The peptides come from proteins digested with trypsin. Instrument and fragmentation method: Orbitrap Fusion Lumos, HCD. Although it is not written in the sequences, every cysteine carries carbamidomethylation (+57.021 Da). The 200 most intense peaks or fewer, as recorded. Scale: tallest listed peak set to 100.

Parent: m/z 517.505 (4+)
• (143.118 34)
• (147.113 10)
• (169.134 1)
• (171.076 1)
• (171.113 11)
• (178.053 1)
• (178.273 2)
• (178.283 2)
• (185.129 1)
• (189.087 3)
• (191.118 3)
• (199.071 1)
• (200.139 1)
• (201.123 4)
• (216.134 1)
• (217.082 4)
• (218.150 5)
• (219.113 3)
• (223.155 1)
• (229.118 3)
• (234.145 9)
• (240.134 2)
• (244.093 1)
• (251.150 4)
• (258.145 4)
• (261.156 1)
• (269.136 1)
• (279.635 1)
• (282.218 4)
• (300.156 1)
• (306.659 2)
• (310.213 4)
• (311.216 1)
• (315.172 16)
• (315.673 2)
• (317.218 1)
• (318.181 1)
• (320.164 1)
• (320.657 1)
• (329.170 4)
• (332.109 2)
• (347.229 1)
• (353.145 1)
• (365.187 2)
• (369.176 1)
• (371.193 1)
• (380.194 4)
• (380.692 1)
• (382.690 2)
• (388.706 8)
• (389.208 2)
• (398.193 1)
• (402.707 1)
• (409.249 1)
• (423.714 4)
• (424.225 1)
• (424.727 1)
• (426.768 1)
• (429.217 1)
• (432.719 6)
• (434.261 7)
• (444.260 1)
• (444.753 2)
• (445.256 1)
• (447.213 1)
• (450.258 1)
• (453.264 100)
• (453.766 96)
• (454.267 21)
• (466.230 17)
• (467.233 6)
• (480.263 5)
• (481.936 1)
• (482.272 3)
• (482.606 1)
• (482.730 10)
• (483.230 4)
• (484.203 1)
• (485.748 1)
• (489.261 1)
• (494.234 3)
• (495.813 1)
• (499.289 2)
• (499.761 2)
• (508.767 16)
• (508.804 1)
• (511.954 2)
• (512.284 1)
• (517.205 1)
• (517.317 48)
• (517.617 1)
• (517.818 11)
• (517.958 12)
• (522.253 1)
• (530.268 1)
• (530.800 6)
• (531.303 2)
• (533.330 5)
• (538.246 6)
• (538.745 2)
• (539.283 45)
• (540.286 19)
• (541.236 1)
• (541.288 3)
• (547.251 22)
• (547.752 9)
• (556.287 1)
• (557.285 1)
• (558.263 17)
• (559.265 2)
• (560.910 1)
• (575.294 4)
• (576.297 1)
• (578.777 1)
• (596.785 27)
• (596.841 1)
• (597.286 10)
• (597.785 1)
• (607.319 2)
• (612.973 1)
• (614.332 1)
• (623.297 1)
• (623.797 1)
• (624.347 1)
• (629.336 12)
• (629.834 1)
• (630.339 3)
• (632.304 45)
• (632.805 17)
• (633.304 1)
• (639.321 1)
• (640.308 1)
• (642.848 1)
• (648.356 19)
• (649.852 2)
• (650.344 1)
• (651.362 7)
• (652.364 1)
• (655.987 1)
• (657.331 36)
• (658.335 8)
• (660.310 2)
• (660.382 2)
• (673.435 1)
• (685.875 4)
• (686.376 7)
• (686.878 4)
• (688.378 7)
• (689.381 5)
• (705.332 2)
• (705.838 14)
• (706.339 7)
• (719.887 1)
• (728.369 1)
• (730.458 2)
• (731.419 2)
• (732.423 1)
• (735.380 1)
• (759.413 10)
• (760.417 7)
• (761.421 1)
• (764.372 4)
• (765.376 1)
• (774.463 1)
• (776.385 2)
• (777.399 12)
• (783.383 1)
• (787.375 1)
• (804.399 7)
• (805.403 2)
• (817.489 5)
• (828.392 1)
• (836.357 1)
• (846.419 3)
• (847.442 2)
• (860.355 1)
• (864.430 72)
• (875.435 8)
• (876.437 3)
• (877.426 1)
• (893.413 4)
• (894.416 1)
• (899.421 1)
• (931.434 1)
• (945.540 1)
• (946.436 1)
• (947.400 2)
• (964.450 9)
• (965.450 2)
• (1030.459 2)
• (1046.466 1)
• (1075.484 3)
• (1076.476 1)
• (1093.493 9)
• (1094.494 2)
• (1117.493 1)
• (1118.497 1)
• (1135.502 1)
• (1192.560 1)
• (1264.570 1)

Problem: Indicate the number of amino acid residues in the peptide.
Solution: The peptide is 18 residues long.

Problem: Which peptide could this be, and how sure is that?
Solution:
1. TERGNVFAVEAENREMSK (firm, 99%)

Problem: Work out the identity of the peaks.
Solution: y1 147.113, y2-H2O 216.134, y2 234.145, b5 2+ 279.635, int. AVE 300.156, int. VFA 318.181, b6-H2O 2+ 320.164, b6-NH3 2+ 320.657, b6 2+ 329.170, y3 365.187, int. AVEA 371.193, y6 2+ 382.690, y10 3+ 398.193, b7 2+ 402.707, b8-H2O 2+ 429.217, y7 2+ 447.213, y8 2+ 482.730, y8 2+ iso1 483.230, a5 530.268, y9-H2O 2+ 538.246, y9-H2O 2+ iso1 538.745, b5-NH3 541.236, y9 2+ 547.251, y9 2+ iso1 547.752, b5 558.263, b5 iso1 559.265, y10 2+ 596.785, y10 2+ iso1 597.286, y10 2+ iso2 597.785, y16 3+ 612.973, y11-H2O 2+ 623.297, y11-H2O 2+ iso1 623.797, a6 629.336, a6 iso1 630.339, y11 2+ 632.304, y11 2+ iso1 632.805, y11 2+ iso2 633.304, b6-H2O 639.321, b6-NH3 640.308, y17 3+ 655.987, b6 657.331, b6 iso1 658.335, y12 2+ 705.838, y12 2+ iso1 706.339, y6 764.372, y6 iso1 765.376, b7 804.399, b7 iso1 805.403, a8 847.442, b8 875.435, b8 iso1 876.437, y7 893.413, y7 iso1 894.416, y8-H2O 946.436, y8 964.450, y8 iso1 965.450, y9-H2O 1075.484, y9 1093.493, y9 iso1 1094.494, y10 1192.560
Likely also present: GLSEDVSISK (2+, m/z 517.77): b2 171.113, b3 258.145, y3 347.229, y4 434.261, y5 533.330, y6 648.356, y7 777.399, y8 864.430